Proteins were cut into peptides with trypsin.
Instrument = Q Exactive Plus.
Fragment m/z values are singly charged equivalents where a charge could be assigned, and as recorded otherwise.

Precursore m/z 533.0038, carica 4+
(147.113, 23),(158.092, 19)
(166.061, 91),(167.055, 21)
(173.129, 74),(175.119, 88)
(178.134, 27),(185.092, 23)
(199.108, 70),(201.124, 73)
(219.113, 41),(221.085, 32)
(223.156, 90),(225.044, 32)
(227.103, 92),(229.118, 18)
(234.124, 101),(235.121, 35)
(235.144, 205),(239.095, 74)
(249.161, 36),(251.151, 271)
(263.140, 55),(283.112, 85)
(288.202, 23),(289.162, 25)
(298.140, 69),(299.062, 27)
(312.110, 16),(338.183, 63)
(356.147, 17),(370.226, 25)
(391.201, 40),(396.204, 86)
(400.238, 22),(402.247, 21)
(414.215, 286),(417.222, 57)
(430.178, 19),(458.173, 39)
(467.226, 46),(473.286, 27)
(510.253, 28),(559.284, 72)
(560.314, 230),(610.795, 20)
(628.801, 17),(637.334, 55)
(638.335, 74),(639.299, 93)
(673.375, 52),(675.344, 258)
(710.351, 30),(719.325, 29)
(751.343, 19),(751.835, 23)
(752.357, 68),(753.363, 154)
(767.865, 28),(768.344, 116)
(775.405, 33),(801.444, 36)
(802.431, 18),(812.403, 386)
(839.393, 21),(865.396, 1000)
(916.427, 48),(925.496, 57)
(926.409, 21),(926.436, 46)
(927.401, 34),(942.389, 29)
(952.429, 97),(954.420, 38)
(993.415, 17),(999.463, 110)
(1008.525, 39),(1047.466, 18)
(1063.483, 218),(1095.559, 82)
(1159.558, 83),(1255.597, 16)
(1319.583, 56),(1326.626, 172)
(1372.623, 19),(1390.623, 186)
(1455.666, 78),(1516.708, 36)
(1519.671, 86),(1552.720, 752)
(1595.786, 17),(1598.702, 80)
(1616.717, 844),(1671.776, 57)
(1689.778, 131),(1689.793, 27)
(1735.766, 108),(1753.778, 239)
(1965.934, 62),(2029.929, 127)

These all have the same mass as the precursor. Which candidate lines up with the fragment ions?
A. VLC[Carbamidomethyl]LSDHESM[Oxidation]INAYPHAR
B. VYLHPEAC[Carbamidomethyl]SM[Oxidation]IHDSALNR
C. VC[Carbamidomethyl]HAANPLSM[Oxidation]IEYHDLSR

Option B, VYLHPEAC[Carbamidomethyl]SM[Oxidation]IHDSALNR. Matched b and y ions per candidate: 3 for A, 16 for B and 3 for C.

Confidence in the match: 99%
Peak annotations: 158.09 (y1-NH3) | 175.12 (y1) | 235.14 (a2) | 263.14 (b2) | 289.16 (y2) | 298.14 (int. PEA) | 402.25 (y3) | 414.22 (int. YLH) | 458.17 (int. PEAC[Carbamidomethyl]) | 473.29 (y4) | 560.31 (y5) | 675.34 (y6) | 812.40 (y7) | 925.50 (y8) | 952.43 (b8-H2O) | 1008.53 (y9-CH4SO) | 1095.56 (y10-CH4SO) | 1159.56 (y10) | 1319.58 (y11) | 1326.63 (y12-CH4SO) | 1372.62 (y12-H2O) | 1390.62 (y12) | 1455.67 (y13-CH4SO) | 1519.67 (y13) | 1552.72 (y14-CH4SO) | 1598.70 (y14-H2O) | 1616.72 (y14) | 1689.78 (y15-CH4SO) | 1735.77 (y15-H2O) | 1753.78 (y15) | 1965.93 (y17-CH4SO) | 2029.93 (y17)